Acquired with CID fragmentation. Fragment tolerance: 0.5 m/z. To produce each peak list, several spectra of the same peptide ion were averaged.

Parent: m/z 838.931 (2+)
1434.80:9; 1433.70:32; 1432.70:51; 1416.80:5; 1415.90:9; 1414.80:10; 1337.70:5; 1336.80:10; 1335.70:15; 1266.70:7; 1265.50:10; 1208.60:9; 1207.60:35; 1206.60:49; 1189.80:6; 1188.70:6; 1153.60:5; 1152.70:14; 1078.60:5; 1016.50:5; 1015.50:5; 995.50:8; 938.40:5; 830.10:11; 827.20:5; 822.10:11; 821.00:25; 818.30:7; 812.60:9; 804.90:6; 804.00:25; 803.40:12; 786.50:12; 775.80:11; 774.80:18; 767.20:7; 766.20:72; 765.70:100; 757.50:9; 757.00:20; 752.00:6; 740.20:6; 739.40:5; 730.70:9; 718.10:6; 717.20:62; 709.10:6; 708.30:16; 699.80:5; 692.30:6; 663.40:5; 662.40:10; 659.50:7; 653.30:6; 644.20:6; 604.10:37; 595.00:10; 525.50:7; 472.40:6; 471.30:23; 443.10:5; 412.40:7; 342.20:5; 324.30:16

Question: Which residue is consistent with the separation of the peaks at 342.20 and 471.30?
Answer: The gap is 129.10, which matches glutamate (E), residue mass 129.04.

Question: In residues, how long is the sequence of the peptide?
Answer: Residues: 15.

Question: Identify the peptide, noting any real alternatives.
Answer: {"FPPEPNGYLHIGHAK": "99%"}

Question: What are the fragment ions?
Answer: 412.40 = y4, 525.50 = y5, 662.40 = y6, 938.40 = y8, 995.50 = y9, 1206.60 = y11, 604.10 = y11++, 1335.70 = y12, 1432.70 = y13, 717.20 = y13++, 765.70 = y14++, 342.20 = b3, 471.30 = b4, 739.40 = b7, 1015.50 = b9, 1152.70 = b10, 1265.50 = b11, 730.70 = b13++, 1188.70 = y11-H2O, 1414.80 = y13-H2O, 324.30 = b3-H2O, 830.10 = prec-H2O++, 472.40 = b4 isotope, 663.40 = y6 isotope, 1153.60 = b10 isotope, 1189.80 = y11-H2O isotope, 1207.60 = y11 isotope, 1266.70 = b11 isotope, 1336.80 = y12 isotope, 1415.90 = y13-H2O isotope, 1433.70 = y13 isotope

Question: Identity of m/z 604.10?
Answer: Identity of m/z 604.10: y11++ - the last 11 residues (PNGYLHIGHAK), charge 2+.